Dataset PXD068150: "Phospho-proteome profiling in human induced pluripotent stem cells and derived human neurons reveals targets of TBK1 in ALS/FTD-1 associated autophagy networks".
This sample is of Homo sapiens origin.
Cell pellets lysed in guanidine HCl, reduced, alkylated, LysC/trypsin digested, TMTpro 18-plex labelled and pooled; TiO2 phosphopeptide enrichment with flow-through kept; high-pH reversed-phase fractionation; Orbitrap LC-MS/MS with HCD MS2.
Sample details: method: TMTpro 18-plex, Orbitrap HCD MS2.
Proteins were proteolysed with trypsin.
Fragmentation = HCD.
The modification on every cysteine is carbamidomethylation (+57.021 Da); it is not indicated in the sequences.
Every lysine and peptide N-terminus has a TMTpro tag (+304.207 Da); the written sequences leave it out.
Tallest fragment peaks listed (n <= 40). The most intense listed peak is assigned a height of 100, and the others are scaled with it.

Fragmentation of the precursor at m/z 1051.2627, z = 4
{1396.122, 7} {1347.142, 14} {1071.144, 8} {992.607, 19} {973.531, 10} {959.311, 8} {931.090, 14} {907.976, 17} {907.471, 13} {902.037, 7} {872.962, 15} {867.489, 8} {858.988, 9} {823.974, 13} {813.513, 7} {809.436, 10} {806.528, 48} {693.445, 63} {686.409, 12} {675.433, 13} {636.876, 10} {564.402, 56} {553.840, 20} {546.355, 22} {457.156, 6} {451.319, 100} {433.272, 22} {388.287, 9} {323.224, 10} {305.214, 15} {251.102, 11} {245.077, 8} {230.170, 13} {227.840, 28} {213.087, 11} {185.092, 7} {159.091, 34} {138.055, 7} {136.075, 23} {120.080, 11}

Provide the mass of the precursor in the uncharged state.
First m/z − 1.00728, then × 4: 4201.022 Da.

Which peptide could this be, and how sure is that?
- QLPVAHRPS[Phospho]VFQSPDEDEEEDYEQWLEIK (confident)

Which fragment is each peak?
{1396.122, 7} [n/a] {1347.142, 14} [n/a] {1071.144, 8} [n/a] {992.607, 19} [y5] {973.531, 10} [b15-H3PO4^2+] {959.311, 8} [n/a] {931.090, 14} [n/a] {907.976, 17} [b13-H2O^2+ M+1] {907.471, 13} [b13-H2O^2+] {902.037, 7} [n/a] {872.962, 15} [b12^2+] {867.489, 8} [b13-H3PO4^2+] {858.988, 9} [n/a] {823.974, 13} [b12-H3PO4^2+] {813.513, 7} [b5] {809.436, 10} [n/a] {806.528, 48} [y4] {693.445, 63} [y3] {686.409, 12} [b10-H3PO4^2+] {675.433, 13} [y3-H2O] {636.876, 10} [b9-H3PO4^2+] {564.402, 56} [y2] {553.840, 20} [b7^2+] {546.355, 22} [b2] {457.156, 6} [int. PDED] {451.319, 100} [y1] {433.272, 22} [b1] {388.287, 9} [n/a] {323.224, 10} [n/a] {305.214, 15} [tag ion] {251.102, 11} [n/a] {245.077, 8} [int. DE] {230.170, 13} [n/a] {227.840, 28} [n/a] {213.087, 11} [int. PD] {185.092, 7} [int. SP] {159.091, 34} [W immonium] {138.055, 7} [n/a] {136.075, 23} [Y immonium] {120.080, 11} [F immonium]

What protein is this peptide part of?
SURP and G-patch domain-containing protein 1 (SUGP1, Q8IWZ8), residues 151 to 179.

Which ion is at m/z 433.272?
The signal at m/z 433.272 corresponds to b1, namely the first residue (Q), charge 1+.